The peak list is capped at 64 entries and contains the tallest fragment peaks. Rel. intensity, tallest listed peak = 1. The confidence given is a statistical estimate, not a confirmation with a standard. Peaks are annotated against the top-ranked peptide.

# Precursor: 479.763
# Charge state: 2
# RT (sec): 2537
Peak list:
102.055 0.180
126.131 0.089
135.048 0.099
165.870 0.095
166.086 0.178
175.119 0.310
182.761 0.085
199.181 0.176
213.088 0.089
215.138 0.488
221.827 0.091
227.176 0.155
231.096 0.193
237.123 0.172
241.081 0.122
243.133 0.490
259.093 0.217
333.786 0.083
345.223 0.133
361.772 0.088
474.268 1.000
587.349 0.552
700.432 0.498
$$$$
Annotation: 102.055 is a1; 175.119 is y1; 199.181 is internal LI-CO; 215.138 is internal EL-CO; 227.176 is internal LI; 231.096 is a2; 241.081 is b2-H2O; 243.133 is internal EL; 259.093 is b2; 345.223 is y3; 474.268 is y4; 587.349 is y5; 700.432 is y6
Assignment: EELIEAVR
Assignment confidence: 99%
Alternative assignments: none found
Mods: none
Elemental formula: C41H71N11O15
Calculated monoisotopic mass: 957.5131 Da
Share of listed intensity explained: 81%
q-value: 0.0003
Neutral mass: 957.511 Da

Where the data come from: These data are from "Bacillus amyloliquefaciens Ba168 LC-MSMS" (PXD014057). Taxonomy: Bacillus amyloliquefaciens. Experimental condition: strain: Ba168 (CGMCC 6462); material: culture supernatant proteins; medium: inorganic nitrogen medium (glucose, ammonium sulfate); time: 72 h; extract: ammonium sulfate precipitate, tryptic digest. Proteins were proteolysed with trypsin. Mass spectrometer: Q Exactive.